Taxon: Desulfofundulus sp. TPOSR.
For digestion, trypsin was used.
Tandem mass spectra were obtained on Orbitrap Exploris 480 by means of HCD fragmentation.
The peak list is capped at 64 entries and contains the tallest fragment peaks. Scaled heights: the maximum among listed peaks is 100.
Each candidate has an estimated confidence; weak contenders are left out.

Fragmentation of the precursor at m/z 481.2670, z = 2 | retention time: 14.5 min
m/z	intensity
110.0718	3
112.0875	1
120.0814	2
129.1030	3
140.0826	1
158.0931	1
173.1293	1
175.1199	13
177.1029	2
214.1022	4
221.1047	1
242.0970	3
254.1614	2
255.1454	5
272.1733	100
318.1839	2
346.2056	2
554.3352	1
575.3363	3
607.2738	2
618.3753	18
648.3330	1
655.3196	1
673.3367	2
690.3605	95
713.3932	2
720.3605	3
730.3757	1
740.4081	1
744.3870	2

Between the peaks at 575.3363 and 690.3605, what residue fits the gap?
With a residue mass of 115.0269, aspartate (D) matches the gap of 115.0242.

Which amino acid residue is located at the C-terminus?
R = arginine.

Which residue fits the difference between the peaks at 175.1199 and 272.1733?
Gap 97.0534: proline (P), residue mass 97.0528.

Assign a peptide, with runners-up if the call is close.
GFLTRDPR
Estimated confidence: near certain, 98%

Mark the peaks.
ion	m/z
y2	272.1733
b6	690.3605
y1	175.1199
y2-NH3	255.1454
b5	575.3363
y2-H2O	254.1614
b6-NH3	673.3367
imm. F	120.0814
b3	318.1839
a2	177.1029
imm. R-NH3	112.0875
y1-NH3	158.0931
y6-NH3	740.4081